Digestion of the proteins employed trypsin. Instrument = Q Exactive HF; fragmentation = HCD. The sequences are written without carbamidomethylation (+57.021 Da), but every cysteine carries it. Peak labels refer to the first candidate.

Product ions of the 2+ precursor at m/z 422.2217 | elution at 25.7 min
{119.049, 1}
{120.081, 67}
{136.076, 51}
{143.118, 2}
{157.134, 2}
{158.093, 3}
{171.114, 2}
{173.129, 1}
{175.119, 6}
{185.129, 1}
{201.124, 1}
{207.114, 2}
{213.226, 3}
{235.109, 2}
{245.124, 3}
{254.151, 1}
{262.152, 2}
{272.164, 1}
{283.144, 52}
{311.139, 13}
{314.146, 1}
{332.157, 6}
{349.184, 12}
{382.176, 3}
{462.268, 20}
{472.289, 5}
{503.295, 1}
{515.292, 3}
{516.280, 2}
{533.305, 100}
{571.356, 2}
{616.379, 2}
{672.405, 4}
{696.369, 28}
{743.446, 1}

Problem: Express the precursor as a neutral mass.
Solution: First m/z − 1.00728, then × 2: 842.429 Da.

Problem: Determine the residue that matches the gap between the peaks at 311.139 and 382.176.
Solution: The gap equals 71.037 and corresponds to alanine (A), which has a residue mass of 71.037.

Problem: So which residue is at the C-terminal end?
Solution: Arginine, i.e. R.

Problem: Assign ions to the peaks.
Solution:
y1 +R: 175.119
y2 +S: 262.152
y3 +S: 349.184
y4 +L: 462.268
y5 +A: 533.305
y6 +Y: 696.369
b2 +FY: 311.139
b3 +A: 382.176
y1-NH3: 158.093
y2-NH3: 245.124
y3-NH3: 332.157
y5-H2O: 515.292
y5-NH3: 516.280
a2: 283.144
int(AL-CO): 157.134
int(LS-CO): 173.129
int(AL): 185.129
int(LS): 201.124
int(YA-CO): 207.114
int(YA): 235.109
Imm-F: 120.081
Imm-Y: 136.076

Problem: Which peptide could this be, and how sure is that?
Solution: FYALSSR
Match confidence: 99%